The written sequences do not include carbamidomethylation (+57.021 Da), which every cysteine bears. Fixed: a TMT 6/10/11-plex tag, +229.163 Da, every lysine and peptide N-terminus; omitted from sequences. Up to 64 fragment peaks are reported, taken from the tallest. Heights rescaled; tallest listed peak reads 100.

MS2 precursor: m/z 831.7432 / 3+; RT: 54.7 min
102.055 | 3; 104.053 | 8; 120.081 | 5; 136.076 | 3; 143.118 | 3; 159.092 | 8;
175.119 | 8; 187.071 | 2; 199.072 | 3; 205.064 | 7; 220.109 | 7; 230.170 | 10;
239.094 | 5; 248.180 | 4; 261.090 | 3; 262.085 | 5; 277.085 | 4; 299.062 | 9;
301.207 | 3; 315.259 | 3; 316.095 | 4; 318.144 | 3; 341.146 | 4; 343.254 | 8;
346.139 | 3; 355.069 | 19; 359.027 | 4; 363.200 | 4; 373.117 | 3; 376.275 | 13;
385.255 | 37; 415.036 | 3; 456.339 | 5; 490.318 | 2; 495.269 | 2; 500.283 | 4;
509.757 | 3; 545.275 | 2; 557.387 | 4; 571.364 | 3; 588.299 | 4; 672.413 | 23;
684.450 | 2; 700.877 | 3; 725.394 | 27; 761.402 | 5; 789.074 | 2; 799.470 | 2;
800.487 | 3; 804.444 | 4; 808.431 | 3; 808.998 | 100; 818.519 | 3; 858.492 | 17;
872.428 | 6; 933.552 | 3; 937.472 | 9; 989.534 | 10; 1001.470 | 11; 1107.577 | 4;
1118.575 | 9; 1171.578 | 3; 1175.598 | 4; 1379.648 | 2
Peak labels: imm. E 102.055 | imm. M 104.053 | imm. W 159.092 | y1 175.119 | internal EG 187.071 | internal GM[+15.9949] 205.064 | cleaved tag 230.170 | internal ME 261.090 | internal GM[+15.9949]G 262.085 | internal EM[+15.9949] 277.085 | a1 315.259 | internal PQD 341.146 | b1 343.254 | y6(2+) 363.200 | y3 385.255 | b2 456.339 | y4 500.283 | b3 557.387 | b4 672.413 | y6 725.394 | y7-64 808.431 | b5 858.492 | y7 872.428 | y8-64 937.472 | b6 989.534 | y8 1001.470 | y10-64 1107.577 | b7 1118.575 | y10 1171.578 | b8 1175.598 | b10 1379.648
Possible identities:
#1 ILTDWMEGM[+15.9949]GIEM[+15.9949]PQDPLR | 99%
Error: +5.0 ppm | Matched intensity: 52% | Protein match: FprA family A-type flavoprotein (DQK91_13865, A0A6P1ZEH7) | Neutral mass: 2492.208 Da

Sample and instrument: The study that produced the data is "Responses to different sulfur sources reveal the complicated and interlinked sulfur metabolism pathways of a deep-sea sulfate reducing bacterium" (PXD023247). This sample is of Oceanidesulfovibrio marinus origin. Proteins were proteolysed with trypsin. Acquisition details: instrument Q Exactive Plus, fragmentation HCD.